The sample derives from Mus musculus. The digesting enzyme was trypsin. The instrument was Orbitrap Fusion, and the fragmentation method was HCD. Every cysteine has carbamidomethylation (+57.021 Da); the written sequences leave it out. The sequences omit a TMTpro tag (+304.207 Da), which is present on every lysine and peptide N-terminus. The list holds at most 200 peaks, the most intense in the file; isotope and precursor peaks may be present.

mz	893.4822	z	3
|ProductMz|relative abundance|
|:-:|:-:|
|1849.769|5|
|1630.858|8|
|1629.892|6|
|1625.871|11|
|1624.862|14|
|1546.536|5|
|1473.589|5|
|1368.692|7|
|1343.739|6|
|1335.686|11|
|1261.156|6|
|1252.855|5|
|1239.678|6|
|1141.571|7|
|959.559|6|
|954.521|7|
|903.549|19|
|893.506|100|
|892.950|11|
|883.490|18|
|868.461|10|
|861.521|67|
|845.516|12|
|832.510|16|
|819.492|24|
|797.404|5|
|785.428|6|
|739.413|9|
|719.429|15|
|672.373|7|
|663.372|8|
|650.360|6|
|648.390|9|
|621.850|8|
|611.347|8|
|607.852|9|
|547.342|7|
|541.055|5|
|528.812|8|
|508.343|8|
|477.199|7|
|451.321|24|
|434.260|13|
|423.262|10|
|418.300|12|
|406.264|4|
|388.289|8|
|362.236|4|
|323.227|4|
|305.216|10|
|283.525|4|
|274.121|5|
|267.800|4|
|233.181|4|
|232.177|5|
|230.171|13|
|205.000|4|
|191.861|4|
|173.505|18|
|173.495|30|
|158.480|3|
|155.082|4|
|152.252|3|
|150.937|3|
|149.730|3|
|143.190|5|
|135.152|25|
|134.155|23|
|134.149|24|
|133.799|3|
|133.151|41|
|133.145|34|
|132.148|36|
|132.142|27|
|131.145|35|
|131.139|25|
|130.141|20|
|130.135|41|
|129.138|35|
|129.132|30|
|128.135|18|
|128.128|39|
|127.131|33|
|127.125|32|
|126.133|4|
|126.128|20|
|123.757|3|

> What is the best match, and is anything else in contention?
RVIGDNPWTPEQLEQCK
Match probability: 99%

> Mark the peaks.
126.128	reporter ion
126.133	reporter ion
127.125	reporter ion
127.131	reporter ion
128.128	reporter ion
128.135	reporter ion
129.132	reporter ion
129.138	reporter ion
130.135	reporter ion
130.141	reporter ion
131.139	reporter ion
131.145	reporter ion
132.142	reporter ion
132.148	reporter ion
133.145	reporter ion
133.151	reporter ion
134.149	reporter ion
134.155	reporter ion
135.152	reporter ion
305.216	intact tag
423.262	b_5++
451.321	y_1
528.812	b_7++
611.347	y_2
621.850	b_8++
663.372	b_9-H2O++
672.373	b_9++
739.413	y_3
785.428	b_11++
845.516	b_5
868.461	y_4
959.559	b_6
1335.686	y_8
1343.739	b_9
Likely also present: EITALAPSTM(+15.99)K (2+), giving b_2 547.342, b_3 648.390, b_4 719.429, b_5 832.510, y_5 883.490, b_6 903.549, y_6 954.521